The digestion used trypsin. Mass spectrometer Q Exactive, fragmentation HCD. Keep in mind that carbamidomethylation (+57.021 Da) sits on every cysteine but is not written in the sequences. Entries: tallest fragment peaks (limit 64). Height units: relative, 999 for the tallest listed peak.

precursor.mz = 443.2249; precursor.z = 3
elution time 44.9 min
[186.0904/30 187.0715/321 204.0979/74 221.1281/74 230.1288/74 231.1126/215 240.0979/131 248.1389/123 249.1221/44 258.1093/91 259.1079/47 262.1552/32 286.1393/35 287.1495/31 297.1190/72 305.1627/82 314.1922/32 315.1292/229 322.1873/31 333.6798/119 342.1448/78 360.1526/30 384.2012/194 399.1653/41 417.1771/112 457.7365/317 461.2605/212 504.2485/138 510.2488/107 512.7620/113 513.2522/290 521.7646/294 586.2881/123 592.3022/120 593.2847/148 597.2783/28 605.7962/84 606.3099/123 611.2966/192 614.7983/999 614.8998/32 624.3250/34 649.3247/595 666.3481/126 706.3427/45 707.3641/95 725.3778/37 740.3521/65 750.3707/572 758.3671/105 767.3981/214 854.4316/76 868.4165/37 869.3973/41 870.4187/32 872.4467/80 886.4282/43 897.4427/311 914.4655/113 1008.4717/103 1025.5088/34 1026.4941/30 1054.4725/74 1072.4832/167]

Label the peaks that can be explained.
666.3481 is y5, 333.6798 is y5++, 767.3981 is y6, 384.2012 is y6++, 914.4655 is y7, 457.7365 is y7++, 521.7646 is y8++, 586.2881 is y9++, 614.7983 is y10++, 286.1393 is b3, 314.1922 is y2-NH3, 461.2605 is y3-NH3, 592.3022 is y4-NH3, 649.3247 is y5-NH3, 750.3707 is y6-NH3, 897.4427 is y7-NH3, 1025.5088 is y8-NH3, 512.7620 is y8-H2O++, 513.2522 is y8-NH3++, 605.7962 is y10-H2O++, 187.0715 is int GE, 221.1281 is int FT-CO, 231.1126 is int FT-H2O, 240.0979 is int EQ-H2O, 249.1221 is int FT, 258.1093 is int EQ, 297.1190 is int GEQ-H2O, 315.1292 is int GEQ

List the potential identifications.
1. VGEQFTGMFRR (prob. 0.99)

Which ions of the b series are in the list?
b3.

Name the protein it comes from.
Tubulin beta chain (LMXM_32_0794, E9B3R4), residues 431 to 441; it is shared, with other genes numbering 3.

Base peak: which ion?
The ion y10++ gives the peak at m/z 614.7983; it corresponds to the last 10 residues (GEQFTGMFRR), charge 2+.